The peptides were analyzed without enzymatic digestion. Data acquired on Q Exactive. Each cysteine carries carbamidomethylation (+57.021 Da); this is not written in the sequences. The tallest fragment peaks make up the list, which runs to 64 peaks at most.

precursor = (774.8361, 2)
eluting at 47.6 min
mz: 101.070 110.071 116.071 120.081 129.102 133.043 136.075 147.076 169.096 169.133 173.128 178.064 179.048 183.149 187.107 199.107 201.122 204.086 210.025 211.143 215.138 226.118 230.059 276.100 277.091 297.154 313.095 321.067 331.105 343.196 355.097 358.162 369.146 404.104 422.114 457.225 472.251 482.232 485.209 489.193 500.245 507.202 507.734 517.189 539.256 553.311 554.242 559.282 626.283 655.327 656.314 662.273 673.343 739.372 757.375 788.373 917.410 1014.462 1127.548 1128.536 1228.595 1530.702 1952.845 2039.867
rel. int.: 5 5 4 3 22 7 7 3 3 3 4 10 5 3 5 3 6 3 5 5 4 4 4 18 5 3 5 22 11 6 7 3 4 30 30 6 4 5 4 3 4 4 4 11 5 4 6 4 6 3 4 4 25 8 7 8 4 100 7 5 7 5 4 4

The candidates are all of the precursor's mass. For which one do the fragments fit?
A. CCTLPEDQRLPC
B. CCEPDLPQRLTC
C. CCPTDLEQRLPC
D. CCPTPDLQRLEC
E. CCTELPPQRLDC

It's A: CCTLPEDQRLPC. Ion matches (b and y): 11 for A, 3 for B, 5 for C, 3 for D and 6 for E.

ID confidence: confident
Fragment assignments:
101.070 → imm Q
133.043 → a1
179.048 → y1
183.149 → internal LP-CO
211.143 → internal LP
215.138 → internal TL
276.100 → y2
321.067 → b2
404.104 → b3-H2O
422.114 → b3
507.734 → y8++
517.189 → b4-H2O
626.283 → internal PEDQR
656.314 → y5-NH3
673.343 → y5
739.372 → internal PEDQRL
788.373 → y6
917.410 → y7
1014.462 → y8
1127.548 → y9
1228.595 → y10